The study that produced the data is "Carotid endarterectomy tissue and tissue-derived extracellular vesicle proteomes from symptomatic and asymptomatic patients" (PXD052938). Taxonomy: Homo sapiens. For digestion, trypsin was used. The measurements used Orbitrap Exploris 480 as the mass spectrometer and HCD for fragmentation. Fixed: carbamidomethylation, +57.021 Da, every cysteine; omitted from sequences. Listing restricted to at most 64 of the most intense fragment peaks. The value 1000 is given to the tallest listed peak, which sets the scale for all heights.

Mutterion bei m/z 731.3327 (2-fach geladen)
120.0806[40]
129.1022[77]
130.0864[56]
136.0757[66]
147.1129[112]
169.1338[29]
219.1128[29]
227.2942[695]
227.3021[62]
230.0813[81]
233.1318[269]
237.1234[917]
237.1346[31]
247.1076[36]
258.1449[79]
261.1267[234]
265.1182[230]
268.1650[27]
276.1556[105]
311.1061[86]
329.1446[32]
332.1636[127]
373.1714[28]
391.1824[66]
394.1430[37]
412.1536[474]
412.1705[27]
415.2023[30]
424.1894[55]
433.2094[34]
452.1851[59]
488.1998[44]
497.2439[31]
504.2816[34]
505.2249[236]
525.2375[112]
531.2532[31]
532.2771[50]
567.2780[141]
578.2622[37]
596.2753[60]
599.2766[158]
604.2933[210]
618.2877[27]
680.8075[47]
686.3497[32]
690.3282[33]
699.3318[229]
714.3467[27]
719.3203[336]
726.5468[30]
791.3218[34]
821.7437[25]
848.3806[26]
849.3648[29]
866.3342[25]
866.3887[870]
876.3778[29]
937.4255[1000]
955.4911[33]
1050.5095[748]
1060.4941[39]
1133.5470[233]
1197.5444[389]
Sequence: TYM(+15.99)LAFDVNDEK
Posterior probability: 0.99
Modified residues: oxidation on M3
Elemental formula: C64H96N14O23S
Theoretical neutral mass: 1460.6493 Da
Share of listed intensity explained: 85%
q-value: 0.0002
Protein: Alpha-1-acid glycoprotein 1 (ORM1, P02763)
Location: 127-138
Identified fragments: 120.0806 immonium F | 129.1022 y_1-H2O | 130.0864 y_1-NH3 | 136.0757 immonium Y | 147.1129 y_1 | 219.1128 AF internal | 233.1318 M(+15.99)L-CO internal | 237.1234 a_2 | 247.1076 b_2-H2O | 258.1449 y_2-H2O | 261.1267 M(+15.99)L internal | 265.1182 b_2 | 276.1556 y_2 | 311.1061 YM(+15.99) internal | 329.1446 DVN internal | 332.1636 M(+15.99)LA internal | 373.1714 y_3-H2O | 391.1824 y_3 | 394.1430 b_3-H2O | 412.1536 b_3 | 424.1894 YM(+15.99)L internal | 433.2094 AFDV internal | 488.1998 y_4-NH3 | 497.2439 a_4 | 505.2249 y_4 | 525.2375 b_4 | 532.2771 b_5-CH4SO | 567.2780 y_10-CH4SO^2 | 578.2622 b_5-H2O | 596.2753 b_5 | 599.2766 y_10^2 | 604.2933 y_5 | 680.8075 y_11^2 | 699.3318 precursor-CH4SO^2 | 719.3203 y_6 | 848.3806 y_7-H2O | 849.3648 y_7-NH3 | 866.3887 y_7 | 937.4255 y_8 | 1050.5095 y_9 | 1133.5470 y_10-CH4SO | 1197.5444 y_10